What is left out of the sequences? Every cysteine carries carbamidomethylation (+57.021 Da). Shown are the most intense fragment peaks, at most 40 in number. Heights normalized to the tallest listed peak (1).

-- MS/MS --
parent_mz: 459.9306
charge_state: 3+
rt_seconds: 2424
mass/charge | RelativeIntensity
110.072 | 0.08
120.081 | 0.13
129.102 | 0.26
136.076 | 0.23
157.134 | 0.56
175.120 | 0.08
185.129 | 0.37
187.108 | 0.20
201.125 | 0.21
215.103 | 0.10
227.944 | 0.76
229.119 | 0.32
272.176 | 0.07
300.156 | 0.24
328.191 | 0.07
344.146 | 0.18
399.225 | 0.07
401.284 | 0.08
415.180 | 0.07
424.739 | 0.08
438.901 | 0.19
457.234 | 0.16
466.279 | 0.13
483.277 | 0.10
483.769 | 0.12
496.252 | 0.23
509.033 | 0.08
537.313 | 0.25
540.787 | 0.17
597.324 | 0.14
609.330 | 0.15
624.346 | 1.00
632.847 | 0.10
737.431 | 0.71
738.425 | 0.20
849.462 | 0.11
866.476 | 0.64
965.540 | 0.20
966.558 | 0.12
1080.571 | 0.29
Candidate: LALDVEISAYRK (99%)
Modifications: none | Chemical formula: C62H104N16O19 | Precursor error: +2.6 ppm | Bond coverage: 9 of 11 | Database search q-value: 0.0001 | Neutral mass: 1376.770 Da
Assignments: 129.102 y1-H2O+ | 136.076 imm Y | 157.134 a2+ | 185.129 b2+ | 187.108 int DV-CO | 201.125 int IS | 215.103 int DV | 229.119 int LD | 300.156 int ALD | 344.146 int DVE | 399.225 int ALDV | 424.739 y7-H2O++ | 466.279 y3+ | 483.277 y8++ | 537.313 y4+ | 540.787 y9++ | 597.324 y10++ | 624.346 y5+ | 632.847 y11++ | 737.431 y6+ | 866.476 y7+ | 965.540 y8+ | 1080.571 y9+

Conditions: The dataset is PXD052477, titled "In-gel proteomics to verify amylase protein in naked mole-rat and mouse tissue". Organisms in this study: Mus musculus and Heterocephalus glaber. Recorded for this sample: extract: in-gel tryptic digest. The sample was digested using trypsin. Mass spectrometer Orbitrap Exploris 480, fragmentation HCD.